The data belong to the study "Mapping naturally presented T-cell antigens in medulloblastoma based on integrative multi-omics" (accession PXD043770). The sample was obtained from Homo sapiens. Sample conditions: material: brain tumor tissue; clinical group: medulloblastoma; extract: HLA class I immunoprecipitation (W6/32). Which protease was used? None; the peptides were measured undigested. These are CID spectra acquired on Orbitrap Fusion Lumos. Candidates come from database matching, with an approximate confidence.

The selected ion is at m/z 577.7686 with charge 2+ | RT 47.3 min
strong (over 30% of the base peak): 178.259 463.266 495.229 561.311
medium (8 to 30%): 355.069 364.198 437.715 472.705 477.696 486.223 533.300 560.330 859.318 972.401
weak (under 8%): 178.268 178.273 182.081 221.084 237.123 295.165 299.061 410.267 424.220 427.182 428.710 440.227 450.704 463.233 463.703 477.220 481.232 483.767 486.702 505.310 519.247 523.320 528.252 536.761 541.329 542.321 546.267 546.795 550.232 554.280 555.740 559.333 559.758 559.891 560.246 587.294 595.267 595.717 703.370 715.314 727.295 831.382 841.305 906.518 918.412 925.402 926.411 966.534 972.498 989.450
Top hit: RPADFPM[Oxidation]SAF
Probability: 0.99
Lower-ranked matches: none
Elemental formula: C52H75N13O15S; Error: +0.0 ppm; Matched intensity: 22%; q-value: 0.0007; From protein: T-box transcription factor TBX2 (TBX2, Q13207); Location: 20-29; Observed mass: 1153.523 Da; Order not shown by the fragments: R1-D4, P6-M7
Peak identities: 237.123 y2+; 715.314 y6+; 440.227 b4+; 587.294 b5+; 831.382 b7+; 918.412 b8+; 989.450 b9+; 495.229 b9++; 550.232 y5-H2O+; 450.704 b8-H2O++; 486.223 b9-H2O++